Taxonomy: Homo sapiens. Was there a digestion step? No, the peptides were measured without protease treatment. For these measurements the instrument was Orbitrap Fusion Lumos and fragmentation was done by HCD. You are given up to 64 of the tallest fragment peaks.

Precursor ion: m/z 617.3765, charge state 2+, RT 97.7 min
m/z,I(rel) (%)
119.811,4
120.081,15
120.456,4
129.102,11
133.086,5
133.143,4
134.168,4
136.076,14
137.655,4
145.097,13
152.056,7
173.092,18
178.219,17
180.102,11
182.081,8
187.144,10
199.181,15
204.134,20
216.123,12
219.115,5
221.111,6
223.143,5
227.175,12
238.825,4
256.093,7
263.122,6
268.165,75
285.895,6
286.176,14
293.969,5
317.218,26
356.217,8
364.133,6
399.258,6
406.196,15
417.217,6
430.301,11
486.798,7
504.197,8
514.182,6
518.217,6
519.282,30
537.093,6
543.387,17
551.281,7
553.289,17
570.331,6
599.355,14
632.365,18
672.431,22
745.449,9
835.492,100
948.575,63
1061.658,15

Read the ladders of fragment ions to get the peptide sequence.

The precursor sits at m/z 617.3765 with charge 2+, so the neutral mass is 1232.738 Da.

Reading from the C-terminal end, the y series starts at water plus a proton (19.018):
y2 204.134: +185.116 = a gap that could be G + K
y3 317.218: +113.084 = L/I
y4 430.301: +113.083 = L/I
y5 543.387: +113.086 = L/I
y6 672.431: +129.044 = E
y7 835.492: +163.061 = Y
y8 948.575: +113.083 = L/I
y9 1061.658: +113.083 = L/I
From the last y ion to the intact peptide (MH+): 172.09 = a gap that could be A + T

The b ladder begins at 1.007 (a proton) and is read from the N-terminus:
b2 173.092: +172.085 = a gap that could be A + T
b3 286.176: +113.084 = L/I
b4 399.258: +113.082 = L/I

Result: <172.085>LLYELLL<185.116>, incomplete where a mass is shown. Each L may be isoleucine.

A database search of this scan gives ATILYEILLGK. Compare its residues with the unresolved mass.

172.085 Da is AT, whose residues add up to 172.085.
185.116 Da is GK, whose residues add up to 185.116.
Calculated mass 1232.738 Da; observed 1232.738 Da.

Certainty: 99%
Ion assignments:
mz,ion
129.10,y1-H2O+
136.08,Imm-Y
145.10,a2+
173.09,b2+
199.18,internal IL-CO
204.13,y2+
227.18,internal IL
268.17,b3-H2O+
286.18,b3+
317.22,y3+
356.22,internal EIL
399.26,b4+
406.20,internal LYE
430.30,y4+
519.28,internal ILYE
543.39,y5+
672.43,y6+
835.49,y7+
948.58,y8+
1061.66,y9+